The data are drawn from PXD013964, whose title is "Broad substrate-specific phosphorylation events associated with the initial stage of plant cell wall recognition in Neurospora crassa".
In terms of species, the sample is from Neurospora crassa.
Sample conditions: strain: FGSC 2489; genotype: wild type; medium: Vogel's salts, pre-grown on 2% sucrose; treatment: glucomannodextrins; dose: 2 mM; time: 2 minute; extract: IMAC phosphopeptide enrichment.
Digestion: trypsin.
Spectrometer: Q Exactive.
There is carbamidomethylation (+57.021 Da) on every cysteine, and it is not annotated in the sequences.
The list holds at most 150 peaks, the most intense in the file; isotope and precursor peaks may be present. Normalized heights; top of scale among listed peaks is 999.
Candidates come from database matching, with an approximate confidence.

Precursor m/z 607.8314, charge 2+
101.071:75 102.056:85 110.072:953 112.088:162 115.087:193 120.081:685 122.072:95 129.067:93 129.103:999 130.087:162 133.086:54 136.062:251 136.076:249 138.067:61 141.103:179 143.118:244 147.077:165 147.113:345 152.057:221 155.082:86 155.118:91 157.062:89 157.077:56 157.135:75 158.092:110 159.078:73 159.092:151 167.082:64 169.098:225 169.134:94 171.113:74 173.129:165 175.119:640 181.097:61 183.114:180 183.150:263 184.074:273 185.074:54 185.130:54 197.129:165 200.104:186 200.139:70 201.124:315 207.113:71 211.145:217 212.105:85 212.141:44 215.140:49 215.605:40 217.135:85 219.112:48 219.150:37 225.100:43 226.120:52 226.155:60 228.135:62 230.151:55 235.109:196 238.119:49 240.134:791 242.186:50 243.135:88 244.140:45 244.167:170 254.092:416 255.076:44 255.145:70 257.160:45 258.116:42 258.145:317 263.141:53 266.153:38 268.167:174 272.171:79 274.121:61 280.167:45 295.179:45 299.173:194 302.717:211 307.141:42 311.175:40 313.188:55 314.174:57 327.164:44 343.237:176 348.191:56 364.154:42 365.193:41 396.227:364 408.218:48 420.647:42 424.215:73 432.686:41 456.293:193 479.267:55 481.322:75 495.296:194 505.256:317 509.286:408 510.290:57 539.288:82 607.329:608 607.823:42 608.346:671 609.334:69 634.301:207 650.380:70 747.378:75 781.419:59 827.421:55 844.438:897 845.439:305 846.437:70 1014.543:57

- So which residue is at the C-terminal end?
  It is arginine (R).

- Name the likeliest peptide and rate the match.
  LSGLPLEGLCR
Certainty: very strong

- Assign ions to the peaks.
  - 175.12: y1
- 505.26: y4
- 634.30: y5
- 747.38: y6
- 844.44: y7
- 479.27: y8(2+)
- 1014.54: y9
- 201.12: b2
- 258.15: b3
- 158.09: y1-NH3
- 365.19: y6-H2O(2+)
- 827.42: y7-NH3
- 183.11: b2-H2O
- 240.13: b3-H2O
- 173.13: a2
- 230.15: a3
- 268.17: internal GLP
- 510.29: internal PLEGL
- 102.06: imm. E
- 112.09: imm. R-NH3
- 845.44: y7 iso1
- 846.44: y7 iso2

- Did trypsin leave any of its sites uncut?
  No missed sites.

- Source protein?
  Large ribosomal subunit protein uL11m (mrpl19, Q7RX40), residues 133 to 143.

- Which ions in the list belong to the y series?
  y1, y4, y5, y6, y7, y8 and y9.